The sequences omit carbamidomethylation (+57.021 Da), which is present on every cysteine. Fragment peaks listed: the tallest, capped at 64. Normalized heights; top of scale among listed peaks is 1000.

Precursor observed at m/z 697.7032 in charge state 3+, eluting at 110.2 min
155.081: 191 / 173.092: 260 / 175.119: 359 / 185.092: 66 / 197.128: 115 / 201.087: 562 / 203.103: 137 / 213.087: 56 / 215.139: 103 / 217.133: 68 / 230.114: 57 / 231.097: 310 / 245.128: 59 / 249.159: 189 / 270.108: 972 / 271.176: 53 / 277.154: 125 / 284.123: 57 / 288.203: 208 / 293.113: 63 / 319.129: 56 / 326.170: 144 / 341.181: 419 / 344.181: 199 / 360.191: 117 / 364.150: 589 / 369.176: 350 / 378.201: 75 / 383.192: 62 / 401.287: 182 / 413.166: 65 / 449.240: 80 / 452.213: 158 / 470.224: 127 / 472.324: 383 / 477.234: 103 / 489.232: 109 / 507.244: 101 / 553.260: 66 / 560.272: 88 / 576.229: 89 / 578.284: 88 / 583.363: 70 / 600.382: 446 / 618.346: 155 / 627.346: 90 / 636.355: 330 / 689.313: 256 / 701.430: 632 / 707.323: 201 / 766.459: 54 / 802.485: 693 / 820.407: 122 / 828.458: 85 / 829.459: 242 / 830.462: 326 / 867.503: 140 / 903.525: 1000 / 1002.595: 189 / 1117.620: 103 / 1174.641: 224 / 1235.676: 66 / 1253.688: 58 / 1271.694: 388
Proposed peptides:
- AEYLTEIPGDVTTTQALIR [0.99]
Mods: none | Formula: C92H151N23O32 | Calculated monoisotopic mass: 2090.0895 Da | Precursor error: -0.9 ppm | Bond coverage: 17 of 18 | Species: Ruegeria pomeroyi | Observed mass: 2090.088 Da | Residues the ladder does not order: A1-E2
Peaks accounted for: {"y1": 175.119, "y2": 288.203, "y3": 401.287, "y4": 472.324, "y5": 600.382, "y6": 701.430, "y7": 802.485, "y8": 903.525, "y9": 1002.595, "y10": 1117.620, "y11": 1174.641, "y12": 1271.694, "y12^2": 636.355, "b2": 201.087, "b3": 364.150, "b4": 477.234, "b5": 578.284, "b6": 707.323, "b7": 820.407, "y2-NH3": 271.176, "y12-H2O": 1253.688, "y12-H2O^2": 627.346, "b5-H2O": 560.272, "b6-H2O": 689.313, "a2": 173.092, "a4": 449.240, "PG internal": 155.081, "TT-H2O internal": 185.092, "LT-H2O internal": 197.128, "TT internal": 203.103, "TE-H2O internal": 213.087, "LT internal": 215.139, "TQ internal": 230.114, "TE internal": 231.097, "YL-CO internal": 249.159, "PGD internal": 270.108, "YL internal": 277.154, "EY internal": 293.113, "LTE-H2O internal": 326.170, "LTE internal": 344.181, "YLT-H2O internal": 360.191, "PGDV internal": 369.176, "YLT internal": 378.201, "IPGD internal": 383.192, "PGDVT internal": 470.224, "EYLT internal": 507.244}

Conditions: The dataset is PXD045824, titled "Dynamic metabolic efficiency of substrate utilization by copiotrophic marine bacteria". Organisms in this study: Alteromonas macleodii and Ruegeria pomeroyi DSS-3. The protease here was trypsin. The spectra were recorded on Orbitrap Fusion.